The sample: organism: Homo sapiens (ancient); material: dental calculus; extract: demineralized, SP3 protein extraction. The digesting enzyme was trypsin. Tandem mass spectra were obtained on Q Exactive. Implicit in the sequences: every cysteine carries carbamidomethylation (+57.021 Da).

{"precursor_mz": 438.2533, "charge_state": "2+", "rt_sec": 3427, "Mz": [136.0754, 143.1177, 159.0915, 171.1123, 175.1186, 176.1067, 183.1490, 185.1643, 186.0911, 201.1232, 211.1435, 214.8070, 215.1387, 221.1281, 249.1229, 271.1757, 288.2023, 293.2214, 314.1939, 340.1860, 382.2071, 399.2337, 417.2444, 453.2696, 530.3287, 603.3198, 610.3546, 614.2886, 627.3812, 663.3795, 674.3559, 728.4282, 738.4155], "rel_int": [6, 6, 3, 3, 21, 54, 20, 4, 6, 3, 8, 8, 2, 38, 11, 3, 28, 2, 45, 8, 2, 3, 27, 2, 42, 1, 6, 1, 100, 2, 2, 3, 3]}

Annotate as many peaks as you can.
175.1186 [y1 +R], 288.2023 [y2 +L], 417.2444 [y3 +E], 530.3287 [y4 +L], 627.3812 [y5 +P], 314.1939 [y5^2], 728.4282 [y6 +T], 249.1229 [b2 +FT], 271.1757 [y2-NH3], 399.2337 [y3-H2O], 610.3546 [y5-NH3], 221.1281 [a2], 183.1490 [internal-PL-CO], 211.1435 [internal-PL], 340.1860 [internal-PLE], 453.2696 [internal-PLEL]

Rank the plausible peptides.
FTPLELR
Reliability: 99%

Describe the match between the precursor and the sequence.
The theoretical m/z is 438.2529, which gives an error of +0.9 ppm.

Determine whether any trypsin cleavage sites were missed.
Missed cleavages: none.

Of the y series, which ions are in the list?
y1, y2, y3, y4, y5 and y6.